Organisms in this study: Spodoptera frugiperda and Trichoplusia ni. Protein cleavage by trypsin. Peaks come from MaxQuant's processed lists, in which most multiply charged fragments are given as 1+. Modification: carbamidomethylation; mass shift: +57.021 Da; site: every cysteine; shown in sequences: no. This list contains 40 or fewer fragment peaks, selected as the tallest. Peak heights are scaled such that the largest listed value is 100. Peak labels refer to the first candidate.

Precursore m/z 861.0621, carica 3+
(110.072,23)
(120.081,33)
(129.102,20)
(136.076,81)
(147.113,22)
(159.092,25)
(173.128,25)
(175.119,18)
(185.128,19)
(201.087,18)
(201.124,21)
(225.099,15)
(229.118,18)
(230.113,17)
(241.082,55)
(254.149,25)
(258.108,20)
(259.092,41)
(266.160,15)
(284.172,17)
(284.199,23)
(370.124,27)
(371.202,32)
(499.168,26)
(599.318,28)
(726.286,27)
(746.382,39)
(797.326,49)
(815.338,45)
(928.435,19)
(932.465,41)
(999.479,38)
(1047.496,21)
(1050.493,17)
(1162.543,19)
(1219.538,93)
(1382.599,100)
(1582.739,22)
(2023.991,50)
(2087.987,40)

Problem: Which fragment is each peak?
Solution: 1382.599 (y11), 1219.538 (y10), 136.076 (imm Y), 241.082 (b2-NH3), 797.326 (b7-H2O), 815.338 (b7), 259.092 (internal EE), 932.465 (y7), 746.382 (y6), 999.479 (b9), 120.081 (imm F), 371.202 (y3), 599.318 (y5), 370.124 (b3-NH3), 726.286 (b6-H2O), 499.168 (b4-NH3), 173.128 (internal SI-CO), 159.092 (imm W), 110.072 (imm H), 147.113 (y1), 1582.739 (y13), 1047.496 (y8), 201.124 (internal SI), 129.102 (y1-H2O), 258.108 (b2), 928.435 (b8), 185.128 (internal AL), 1162.543 (y20²⁺), 201.087 (internal EA), 229.118 (internal EV), 230.113 (a2), 284.172 (y2), 225.099 (internal SH), 266.160 (y2-H2O)

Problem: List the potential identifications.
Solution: QEEEVEALASIYGDDWFVESHK
Reliability: very high

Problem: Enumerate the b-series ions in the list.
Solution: b2, b7, b8 and b9.

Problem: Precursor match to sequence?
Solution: m/z calculated: 861.0625. Resulting error: -0.4 ppm.